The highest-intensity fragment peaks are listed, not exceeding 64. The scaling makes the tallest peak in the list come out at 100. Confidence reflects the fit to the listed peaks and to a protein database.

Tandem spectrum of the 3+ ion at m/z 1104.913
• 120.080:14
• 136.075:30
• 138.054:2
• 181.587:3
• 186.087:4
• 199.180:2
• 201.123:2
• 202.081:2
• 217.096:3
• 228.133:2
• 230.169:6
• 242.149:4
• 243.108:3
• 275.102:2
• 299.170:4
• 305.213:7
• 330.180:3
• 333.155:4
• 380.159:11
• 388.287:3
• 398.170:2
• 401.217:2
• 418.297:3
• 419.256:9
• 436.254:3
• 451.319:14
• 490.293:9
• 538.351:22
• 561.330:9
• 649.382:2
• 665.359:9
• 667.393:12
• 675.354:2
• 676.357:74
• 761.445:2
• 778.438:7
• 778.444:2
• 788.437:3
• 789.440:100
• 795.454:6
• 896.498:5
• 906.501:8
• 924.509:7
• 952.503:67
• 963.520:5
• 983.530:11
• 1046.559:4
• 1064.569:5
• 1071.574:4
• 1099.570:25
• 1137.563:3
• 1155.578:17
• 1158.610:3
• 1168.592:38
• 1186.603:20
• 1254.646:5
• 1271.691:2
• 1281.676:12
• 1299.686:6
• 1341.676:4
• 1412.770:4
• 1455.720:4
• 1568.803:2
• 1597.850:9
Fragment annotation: 451.319 is y1 +K[TMTpro]; 538.351 is y2 +S; 667.393 is y3 +E; 795.454 is y4 +Q; 896.498 is y5 +T; 983.530 is y6 +S; 1155.578 is y8 +GD; 1254.646 is y9 +V; 1341.676 is y10 +S; 1455.720 is y11 +N; 1568.803 is y12 +I; 419.256 is b1 +[TMTpro]-N; 490.293 is b2 +A; 561.330 is b3 +A; 676.357 is b4 +D; 789.440 is b5 +L; 952.503 is b6 +Y; 1099.570 is b7 +F; 1186.603 is b8 +S; 1299.686 is b9 +L; 1412.770 is b10 +L; 1597.850 is b12 +QG; 649.382 is y3-H2O; 1137.563 is y8-H2O; 1168.592 is b8-H2O; 1281.676 is b9-H2O; 761.445 is a5; 924.509 is a6; 1071.574 is a7; 1158.610 is a8; 1271.691 is a9; 186.087 is QG internal; 201.123 is SL internal; 202.081 is NS internal; 228.133 is IN internal; 242.149 is LQ internal; 299.170 is LQG internal; 333.155 is QGF internal; 380.159 is YFS-H2O internal; 398.170 is YFS internal; 120.080 is imm F; 136.075 is imm Y; 305.213 is tag ion
Rank 1: [TMTpro]-NAADLYFSLLQGFINSVGDSTQESK[TMTpro]
Match confidence: firm, 99%
Mods: a TMTpro tag on the N-terminus and a TMTpro tag on K25; Chemical formula: C135[13C]14H232N32[15N]4O48; Calculated monoisotopic mass: 3311.7171 Da; Cleavages seen: 22 of 24; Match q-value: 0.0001; Source protein: BRO1 domain-containing protein BROX (Brox, Q8K2Q7); Position in protein: 59-83

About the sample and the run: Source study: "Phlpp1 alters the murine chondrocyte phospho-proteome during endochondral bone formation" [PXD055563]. The sample was taken from Mus musculus. The sample: material: chondrocytes; extract: total protein (unenriched); fraction: 11. The proteins had been digested by trypsin. The measurements were made on Orbitrap Fusion Lumos.